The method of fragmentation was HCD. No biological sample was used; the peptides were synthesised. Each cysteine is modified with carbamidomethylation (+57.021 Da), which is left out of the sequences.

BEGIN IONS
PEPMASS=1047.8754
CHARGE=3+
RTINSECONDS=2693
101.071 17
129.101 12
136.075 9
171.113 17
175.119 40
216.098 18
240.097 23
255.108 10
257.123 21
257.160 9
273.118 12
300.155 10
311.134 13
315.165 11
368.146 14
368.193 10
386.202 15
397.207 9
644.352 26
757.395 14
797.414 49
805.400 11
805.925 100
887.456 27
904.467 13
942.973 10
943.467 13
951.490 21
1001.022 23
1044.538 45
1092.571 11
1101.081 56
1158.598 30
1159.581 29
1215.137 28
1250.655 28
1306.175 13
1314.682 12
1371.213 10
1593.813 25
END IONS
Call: LGSQQQALDLSVQYPPENLRVMVSQANR
Match confidence: high
Modified residues: none
Monoisotopic mass: 3140.6037 Da
Neutral mass: 3140.604 Da
Order taken from the database: L1-G2, S3-Q4, P16-E17, N18-R20, M22-N27
What each peak is:
175.119: y1 +R
805.400: y7
904.467: y8 +V
644.352: y11²⁺ +NLR
757.395: y13²⁺ +PE
805.925: y14²⁺ +P
887.456: y15²⁺ +Y
951.490: y16²⁺ +Q
1001.022: y17²⁺ +V
1044.538: y18²⁺ +S
1101.081: y19²⁺ +L
1158.598: y20²⁺ +D
1215.137: y21²⁺ +L
1250.655: y22²⁺ +A
1314.682: y23²⁺ +Q
171.113: b2 +LG
386.202: b4 +SQ
1593.813: y14-NH3
797.414: y14-NH3²⁺
942.973: y16-NH3²⁺
1092.571: y19-NH3²⁺
1306.175: y23-NH3²⁺
368.193: b4-H2O
216.098: internal-SQ
255.108: internal-GSQ-H2O
257.123: internal-QQ
273.118: internal-GSQ
300.155: internal-ALD
315.165: internal-SVQ
101.071: Q immonium
136.075: Y immonium
943.467: y16-NH3²⁺ 13C